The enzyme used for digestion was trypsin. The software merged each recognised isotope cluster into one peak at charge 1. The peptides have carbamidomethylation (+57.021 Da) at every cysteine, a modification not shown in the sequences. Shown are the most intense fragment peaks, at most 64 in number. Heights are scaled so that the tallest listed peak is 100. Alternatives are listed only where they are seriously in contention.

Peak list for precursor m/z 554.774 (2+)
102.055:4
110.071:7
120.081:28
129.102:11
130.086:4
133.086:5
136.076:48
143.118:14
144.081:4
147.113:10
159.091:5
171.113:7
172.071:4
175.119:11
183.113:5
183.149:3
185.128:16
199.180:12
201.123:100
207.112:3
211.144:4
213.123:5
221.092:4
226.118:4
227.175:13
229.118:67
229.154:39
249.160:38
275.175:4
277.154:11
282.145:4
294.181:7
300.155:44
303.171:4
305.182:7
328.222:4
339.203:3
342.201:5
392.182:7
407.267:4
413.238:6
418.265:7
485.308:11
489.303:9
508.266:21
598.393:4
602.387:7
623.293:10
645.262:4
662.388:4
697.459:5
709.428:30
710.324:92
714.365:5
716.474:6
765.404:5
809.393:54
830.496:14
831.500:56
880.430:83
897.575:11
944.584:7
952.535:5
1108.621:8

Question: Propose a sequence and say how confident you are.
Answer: {"DLAVSDFWR": "very strong"}

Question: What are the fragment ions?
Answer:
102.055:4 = none
110.071:7 = none
120.081:28 = Imm-F
129.102:11 = none
130.086:4 = none
133.086:5 = none
136.076:48 = none
143.118:14 = int AV-28
144.081:4 = none
147.113:10 = none
159.091:5 = Imm-W
171.113:7 = int AV
172.071:4 = none
175.119:11 = y1
183.113:5 = none
183.149:3 = none
185.128:16 = int LA
199.180:12 = none
201.123:100 = a2
207.112:3 = none
211.144:4 = none
213.123:5 = none
221.092:4 = none
226.118:4 = none
227.175:13 = none
229.118:67 = b2
229.154:39 = none
249.160:38 = none
275.175:4 = none
277.154:11 = none
282.145:4 = b3-18
294.181:7 = none
300.155:44 = b3
303.171:4 = none
305.182:7 = none
328.222:4 = none
339.203:3 = none
342.201:5 = none
392.182:7 = none
407.267:4 = none
413.238:6 = none
418.265:7 = none
485.308:11 = none
489.303:9 = none
508.266:21 = y3
598.393:4 = none
602.387:7 = none
623.293:10 = y4
645.262:4 = none
662.388:4 = none
697.459:5 = none
709.428:30 = none
710.324:92 = y5
714.365:5 = none
716.474:6 = none
765.404:5 = none
809.393:54 = y6
830.496:14 = none
831.500:56 = none
880.430:83 = y7
897.575:11 = none
944.584:7 = none
952.535:5 = none
1108.621:8 = none

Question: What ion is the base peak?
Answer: The ion a2 accounts for m/z 201.123: the first 2 residues (DL), charge 1+, minus CO.

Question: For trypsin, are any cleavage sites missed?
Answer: It has none.

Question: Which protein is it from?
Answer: Nuclear pore complex protein Nup205 (LOC104222422, A0A1U7VVX9, Nicotiana sylvestris), residues 449 to 457 (not unique: other genes encoding it, 3).

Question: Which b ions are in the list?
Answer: b2 and b3.